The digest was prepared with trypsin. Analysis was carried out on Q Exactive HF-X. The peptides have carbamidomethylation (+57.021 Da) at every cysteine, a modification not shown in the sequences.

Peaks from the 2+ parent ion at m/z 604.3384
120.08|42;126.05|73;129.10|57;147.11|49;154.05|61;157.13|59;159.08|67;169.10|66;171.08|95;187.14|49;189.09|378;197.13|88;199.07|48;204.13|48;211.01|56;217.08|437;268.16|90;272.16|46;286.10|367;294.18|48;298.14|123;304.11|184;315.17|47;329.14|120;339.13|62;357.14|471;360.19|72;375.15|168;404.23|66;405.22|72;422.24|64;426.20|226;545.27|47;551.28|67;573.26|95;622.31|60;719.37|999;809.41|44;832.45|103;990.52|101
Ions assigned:
147.11,y1+
204.13,y2+
809.41,y7+
405.22,y7++
129.10,y1-H2O+
197.13,b2-H2O+
268.16,b3-H2O+
187.14,a2+
Best candidate: LTAIQTNYVGK (0.90)
PTMs: none
Calculated mass: 1206.6608 Da
Error: +1.2 ppm
Intensity explained: 9%
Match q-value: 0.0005